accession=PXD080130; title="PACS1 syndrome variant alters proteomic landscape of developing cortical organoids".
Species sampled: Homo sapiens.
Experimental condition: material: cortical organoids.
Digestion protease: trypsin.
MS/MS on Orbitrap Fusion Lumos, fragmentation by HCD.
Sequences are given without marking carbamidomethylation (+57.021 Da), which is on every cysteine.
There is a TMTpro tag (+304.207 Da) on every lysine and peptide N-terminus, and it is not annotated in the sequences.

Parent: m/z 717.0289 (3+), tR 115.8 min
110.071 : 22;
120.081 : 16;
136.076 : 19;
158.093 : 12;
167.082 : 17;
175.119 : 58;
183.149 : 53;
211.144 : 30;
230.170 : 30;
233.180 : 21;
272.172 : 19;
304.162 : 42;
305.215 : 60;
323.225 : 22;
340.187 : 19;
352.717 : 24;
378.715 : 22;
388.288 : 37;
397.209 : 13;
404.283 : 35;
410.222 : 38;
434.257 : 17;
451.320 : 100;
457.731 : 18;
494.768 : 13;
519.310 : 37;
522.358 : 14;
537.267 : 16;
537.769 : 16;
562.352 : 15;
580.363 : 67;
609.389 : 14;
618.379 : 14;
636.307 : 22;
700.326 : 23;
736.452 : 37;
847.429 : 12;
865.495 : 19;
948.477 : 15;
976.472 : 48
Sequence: VDVS[+79.9663]CEPLEGVEK
Match probability: 0.99
Other contenders: none found
Modifications: phosphorylation on S4; Elemental formula: C77[13C]14H152N17[15N]4O33PS; Explained intensity: 42%; Cleavages seen: 7 of 12; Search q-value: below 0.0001; Protein match: TP53-binding protein 1 (TP53BP1, Q12888); Residues: 768-780; Taxon: Homo sapiens; Measured neutral mass: 2148.065 Da; Residues whose order the peaks leave open: S4-L8, G10-V11
Interpreted peaks:
110.071 : 22 (unassigned);
120.081 : 16 (unassigned);
136.076 : 19 (unassigned);
158.093 : 12 (unassigned);
167.082 : 17 (unassigned);
175.119 : 58 (unassigned);
183.149 : 53 (unassigned);
211.144 : 30 (unassigned);
230.170 : 30 (unassigned);
233.180 : 21 (unassigned);
272.172 : 19 (unassigned);
304.162 : 42 (unassigned);
305.215 : 60 (tag ion);
323.225 : 22 (unassigned);
340.187 : 19 (int(EPL));
352.717 : 24 (unassigned);
378.715 : 22 (unassigned);
388.288 : 37 (unassigned);
397.209 : 13 (int(PLEG));
404.283 : 35 (b1);
410.222 : 38 (unassigned);
434.257 : 17 (unassigned);
451.320 : 100 (y1);
457.731 : 18 (unassigned);
494.768 : 13 (unassigned);
519.310 : 37 (b2);
522.358 : 14 (unassigned);
537.267 : 16 (unassigned);
537.769 : 16 (unassigned);
562.352 : 15 (y2-H2O);
580.363 : 67 (y2);
609.389 : 14 (unassigned);
618.379 : 14 (b3);
636.307 : 22 (unassigned);
700.326 : 23 (unassigned);
736.452 : 37 (y4);
847.429 : 12 (b5-H3PO4);
865.495 : 19 (y5);
948.477 : 15 (unassigned);
976.472 : 48 (b6-H3PO4)